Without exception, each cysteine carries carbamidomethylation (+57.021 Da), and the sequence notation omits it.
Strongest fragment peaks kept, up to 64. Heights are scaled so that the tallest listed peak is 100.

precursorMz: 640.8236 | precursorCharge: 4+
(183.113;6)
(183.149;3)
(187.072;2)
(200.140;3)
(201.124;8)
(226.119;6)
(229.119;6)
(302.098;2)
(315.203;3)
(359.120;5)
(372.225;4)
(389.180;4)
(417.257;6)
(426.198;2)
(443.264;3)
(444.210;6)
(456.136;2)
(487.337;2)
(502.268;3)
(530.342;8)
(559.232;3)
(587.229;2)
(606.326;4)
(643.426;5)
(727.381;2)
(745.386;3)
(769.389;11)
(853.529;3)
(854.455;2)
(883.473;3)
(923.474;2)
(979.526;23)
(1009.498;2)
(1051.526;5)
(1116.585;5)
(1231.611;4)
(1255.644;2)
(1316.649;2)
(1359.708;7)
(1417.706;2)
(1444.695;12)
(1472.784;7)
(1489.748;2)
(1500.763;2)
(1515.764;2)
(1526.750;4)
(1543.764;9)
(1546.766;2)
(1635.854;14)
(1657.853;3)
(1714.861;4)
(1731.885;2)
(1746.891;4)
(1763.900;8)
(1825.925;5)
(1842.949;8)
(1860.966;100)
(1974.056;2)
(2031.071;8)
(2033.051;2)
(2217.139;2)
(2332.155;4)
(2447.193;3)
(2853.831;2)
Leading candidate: LDN[Deamidated]GEGLPQYIKDHPIYYAGPAK [high]
Calculated monoisotopic mass: 2559.2646 Da; Precursor mass error: +0.3 ppm; Bond coverage: 18 of 22; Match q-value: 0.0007; Precursor neutral mass: 2559.265 Da; Residues the ladder does not order: G4-E5, P15-I16, P21-K23
Fragment annotation:
ion	m/z
internal-GE	187.072
y2-18	200.140
a2	201.124
internal-PQ	226.119
b2	229.119
internal-N[Deamidated]GE	302.098
y3	315.203
internal-N[Deamidated]GEG	359.120
y4	372.225
internal-PQY	389.180
y5	443.264
internal-LPQY	502.268
a6	559.232
b6	587.229
y6	606.326
internal-PQYIKD	745.386
y7	769.389
y9	979.526
y10	1116.585
y11	1231.611
y12	1359.708
b13	1444.695
y13	1472.784
y14	1635.854
y15-17	1746.891
y15	1763.900
y16-18	1842.949
y16	1860.966
y17	1974.056
y18	2031.071
y20	2217.139
y21	2332.155
y22	2447.193

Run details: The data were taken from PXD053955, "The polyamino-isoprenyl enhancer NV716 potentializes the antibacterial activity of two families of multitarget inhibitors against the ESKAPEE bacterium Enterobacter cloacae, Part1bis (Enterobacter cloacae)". This sample is of Enterobacter cloacae origin. Experimental condition: strain: ATCC 23355; material: cell lysate; extract: streptavidin enrichment of click-labelled proteins. Digested with trypsin. The measurements were made on Q Exactive Plus. Multiply charged fragments may be listed at their singly charged m/z, since the data were charge-deconvoluted.